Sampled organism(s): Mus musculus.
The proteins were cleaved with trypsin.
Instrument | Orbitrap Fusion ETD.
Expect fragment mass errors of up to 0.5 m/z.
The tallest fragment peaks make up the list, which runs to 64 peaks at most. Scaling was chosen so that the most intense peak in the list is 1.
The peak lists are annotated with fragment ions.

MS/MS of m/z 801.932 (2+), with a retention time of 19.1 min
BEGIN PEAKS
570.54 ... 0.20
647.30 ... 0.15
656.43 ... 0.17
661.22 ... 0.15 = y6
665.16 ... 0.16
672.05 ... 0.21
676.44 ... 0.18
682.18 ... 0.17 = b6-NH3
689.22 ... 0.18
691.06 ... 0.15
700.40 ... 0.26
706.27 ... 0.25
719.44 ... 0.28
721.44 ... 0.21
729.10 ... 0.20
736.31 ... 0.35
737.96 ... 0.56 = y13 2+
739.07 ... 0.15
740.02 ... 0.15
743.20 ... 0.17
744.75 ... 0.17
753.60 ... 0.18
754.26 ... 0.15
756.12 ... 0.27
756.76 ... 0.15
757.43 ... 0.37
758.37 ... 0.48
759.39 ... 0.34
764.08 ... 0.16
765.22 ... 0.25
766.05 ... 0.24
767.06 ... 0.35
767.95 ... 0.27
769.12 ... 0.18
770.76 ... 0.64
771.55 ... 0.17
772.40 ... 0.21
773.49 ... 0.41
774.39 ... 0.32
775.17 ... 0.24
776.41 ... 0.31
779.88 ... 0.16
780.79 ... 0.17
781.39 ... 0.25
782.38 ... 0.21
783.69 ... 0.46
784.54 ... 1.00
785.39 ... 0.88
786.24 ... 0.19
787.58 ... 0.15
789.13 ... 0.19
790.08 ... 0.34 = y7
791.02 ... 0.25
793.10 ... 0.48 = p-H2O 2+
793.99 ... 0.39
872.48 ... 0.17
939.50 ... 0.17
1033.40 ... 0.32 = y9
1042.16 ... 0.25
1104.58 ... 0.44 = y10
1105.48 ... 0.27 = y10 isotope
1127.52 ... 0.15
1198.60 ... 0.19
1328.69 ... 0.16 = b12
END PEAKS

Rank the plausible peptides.
KLEKAENEALAMQK
Match probability: 0.99

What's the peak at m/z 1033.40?
The identity of the m/z 1033.40 peak is y9: the last 9 residues (ENEALAMQK), charge 1+.

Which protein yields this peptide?
B-cell receptor-associated protein 31 (Bcap31, Q61335), residues 200 to 213.

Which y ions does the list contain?
y6, y7, y9, y10 and y13.

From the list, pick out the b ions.
b12.